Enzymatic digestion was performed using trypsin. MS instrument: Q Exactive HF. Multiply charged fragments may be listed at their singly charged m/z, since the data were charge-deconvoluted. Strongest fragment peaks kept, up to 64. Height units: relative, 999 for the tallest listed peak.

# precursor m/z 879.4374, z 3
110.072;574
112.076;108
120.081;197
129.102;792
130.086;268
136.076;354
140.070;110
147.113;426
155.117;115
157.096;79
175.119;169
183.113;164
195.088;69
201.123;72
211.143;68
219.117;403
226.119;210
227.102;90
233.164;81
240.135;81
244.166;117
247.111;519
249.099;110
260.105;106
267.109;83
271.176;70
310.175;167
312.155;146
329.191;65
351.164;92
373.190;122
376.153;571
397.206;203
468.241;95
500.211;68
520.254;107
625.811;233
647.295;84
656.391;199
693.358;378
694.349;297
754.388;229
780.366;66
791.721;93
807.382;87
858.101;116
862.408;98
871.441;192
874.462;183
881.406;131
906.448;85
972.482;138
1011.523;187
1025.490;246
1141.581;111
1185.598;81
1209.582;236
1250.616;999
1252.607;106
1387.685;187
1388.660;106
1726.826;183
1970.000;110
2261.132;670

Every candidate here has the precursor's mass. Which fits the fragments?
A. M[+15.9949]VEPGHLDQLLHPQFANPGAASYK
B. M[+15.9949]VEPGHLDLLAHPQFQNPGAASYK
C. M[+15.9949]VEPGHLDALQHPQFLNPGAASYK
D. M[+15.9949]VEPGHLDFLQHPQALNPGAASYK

Candidate A.

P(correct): 99%
Annotation: 147.113 = y1; 310.175 = y2; 397.206 = y3; 468.241 = y4; 693.358 = y7; 1025.490 = y10; 1250.616 = y12; 625.811 = y12++; 1387.685 = y13; 694.349 = y13++; 871.441 = y16++; 1970.000 = y18; 2261.132 = y21; 754.388 = y21+++; 247.111 = b2; 376.153 = b3; 780.366 = b7; 972.482 = b17++; 129.102 = y1-H2O; 130.086 = y1-NH3; 183.113 = b2-CH4SO; 312.155 = b3-CH4SO; 906.448 = b16-H2O++; 219.117 = a2; 858.101 = p-CH4SO+++; 195.088 = GH internal; 226.119 = PQ internal; 227.102 = EP internal; 520.254 = PGHLD internal; 110.072 = imm(H); 120.081 = imm(F); 136.076 = imm(Y)